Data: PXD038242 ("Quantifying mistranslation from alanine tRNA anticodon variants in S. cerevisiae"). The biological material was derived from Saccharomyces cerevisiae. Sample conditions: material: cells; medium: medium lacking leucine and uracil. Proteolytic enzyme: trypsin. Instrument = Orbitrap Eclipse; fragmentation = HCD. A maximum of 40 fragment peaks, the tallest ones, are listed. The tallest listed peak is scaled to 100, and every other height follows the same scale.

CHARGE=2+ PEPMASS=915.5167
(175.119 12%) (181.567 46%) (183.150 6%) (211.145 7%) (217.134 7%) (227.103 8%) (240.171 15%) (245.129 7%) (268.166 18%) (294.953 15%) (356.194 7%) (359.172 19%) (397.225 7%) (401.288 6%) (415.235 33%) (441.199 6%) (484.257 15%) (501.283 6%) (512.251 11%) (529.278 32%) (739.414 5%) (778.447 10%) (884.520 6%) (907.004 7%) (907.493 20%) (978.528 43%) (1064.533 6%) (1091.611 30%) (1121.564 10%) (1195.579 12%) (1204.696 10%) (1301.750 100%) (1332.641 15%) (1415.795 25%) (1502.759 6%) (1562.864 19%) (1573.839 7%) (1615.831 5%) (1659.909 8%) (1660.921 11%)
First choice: K(ac)PFNPLLAETFELIR, 0.99
Modified residues: acetylation on K1 | Theoretical neutral mass: 1829.0087 Da | Error: +5.5 ppm | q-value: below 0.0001
Peak assignments: 1301.750 is y11, 978.528 is y8, 415.235 is b3, 529.278 is b4, 1091.611 is y9, 1415.795 is y12, 907.493 is y7, 359.172 is int PFN, 1562.864 is y13, 268.166 is b2, 240.171 is a2, 175.119 is y1, 1660.921 is y14 iso1, 512.251 is b4-NH3, 778.447 is y6, 1204.696 is y10, 1659.909 is y14, 245.129 is int PF, 397.225 is b3-H2O, 907.004 is precursor-NH3 2+, 217.134 is int PF-CO, 211.145 is int PL, 183.150 is int PL-CO, 401.288 is y3, 501.283 is a4, 739.414 is b6